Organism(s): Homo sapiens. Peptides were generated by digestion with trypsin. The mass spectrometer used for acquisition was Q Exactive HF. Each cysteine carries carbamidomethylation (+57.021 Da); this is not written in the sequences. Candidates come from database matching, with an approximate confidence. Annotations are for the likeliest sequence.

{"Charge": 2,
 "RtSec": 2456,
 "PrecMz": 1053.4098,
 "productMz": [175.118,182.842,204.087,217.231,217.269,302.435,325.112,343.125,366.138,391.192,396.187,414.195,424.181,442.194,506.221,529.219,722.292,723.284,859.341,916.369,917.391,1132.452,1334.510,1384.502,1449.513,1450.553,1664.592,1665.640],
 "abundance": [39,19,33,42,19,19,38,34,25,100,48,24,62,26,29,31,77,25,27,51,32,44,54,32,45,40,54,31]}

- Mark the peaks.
  175.118 y1, 391.192 y3, 506.221 y4, 722.292 y6, 916.369 y8, 1132.452 y10, 1334.510 y12, 1449.513 y13, 343.125 b4, 442.194 b5, 529.219 b6, 859.341 b9, 1384.502 b14, 325.112 b4-18, 424.181 b5-18, 414.195 a5

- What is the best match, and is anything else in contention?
  - (-17.03)-QGSSVSQDSDSEGHSEDSER (99%)

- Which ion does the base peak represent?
  m/z 391.192 is y3: the last 3 residues (SER), charge 1+.

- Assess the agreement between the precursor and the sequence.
  m/z (calc) = 1053.4099; error = -0.1 ppm.